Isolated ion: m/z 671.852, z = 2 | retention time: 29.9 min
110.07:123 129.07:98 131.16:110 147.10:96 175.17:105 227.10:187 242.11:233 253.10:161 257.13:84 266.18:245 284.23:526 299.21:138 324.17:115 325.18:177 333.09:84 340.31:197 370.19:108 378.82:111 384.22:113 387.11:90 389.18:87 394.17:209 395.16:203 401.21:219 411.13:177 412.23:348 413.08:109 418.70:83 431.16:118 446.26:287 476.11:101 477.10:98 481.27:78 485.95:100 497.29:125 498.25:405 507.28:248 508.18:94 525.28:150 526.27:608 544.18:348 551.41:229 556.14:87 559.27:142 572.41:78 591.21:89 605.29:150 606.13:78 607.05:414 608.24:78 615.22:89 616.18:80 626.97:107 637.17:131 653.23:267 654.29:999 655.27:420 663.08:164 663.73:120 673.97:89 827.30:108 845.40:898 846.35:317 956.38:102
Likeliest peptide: LQGAQPTGKEEGK
Assignment confidence: 99%
Monoisotopic mass: 1341.6888 Da; Intensity explained: 24%; Backbone bonds with an ion: 7 of 12; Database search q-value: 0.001; Neutral mass: 1341.689 Da
Peak identities:
110.07 123 ?
129.07 98 y1-H2O+
131.16 110 ?
147.10 96 y1+
175.17 105 ?
227.10 187 ?
242.11 233 b2+
253.10 161 ?
257.13 84 ?
266.18 245 ?
284.23 526 ?
299.21 138 b3+
324.17 115 y6++
325.18 177 ?
333.09 84 y3+
340.31 197 ?
370.19 108 b4+
378.82 111 ?
384.22 113 ?
387.11 90 ?
389.18 87 ?
394.17 209 ?
395.16 203 ?
401.21 219 ?
411.13 177 ?
412.23 348 ?
413.08 109 ?
418.70 83 ?
431.16 118 ?
446.26 287 ?
476.11 101 ?
477.10 98 ?
481.27 78 b5-NH3+
485.95 100 ?
497.29 125 ?
498.25 405 b5+
507.28 248 ?
508.18 94 ?
525.28 150 ?
526.27 608 ?
544.18 348 ?
551.41 229 y11++
556.14 87 ?
559.27 142 ?
572.41 78 y5-H2O+
591.21 89 ?
605.29 150 ?
606.13 78 ?
607.05 414 ?
608.24 78 ?
615.22 89 ?
616.18 80 ?
626.97 107 ?
637.17 131 ?
653.23 267 ?
654.29 999 ?
655.27 420 ?
663.08 164 parent-H2O++
663.73 120 ?
673.97 89 ?
827.30 108 ?
845.40 898 y8+
846.35 317 y8+ isotope
956.38 102 ?

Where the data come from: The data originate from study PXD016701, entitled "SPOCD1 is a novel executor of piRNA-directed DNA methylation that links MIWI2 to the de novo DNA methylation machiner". The sample was taken from Mus musculus. Sample conditions: material: foetal testis; time: embryonic day 16.5; genotype: wild type; treatment: benzonase; extract: anti-HA immunoprecipitation. Protein cleavage by trypsin. Instrument and fragmentation method: Orbitrap Fusion Lumos, HCD. MS2 resolution: low (0.5 m/z tolerance).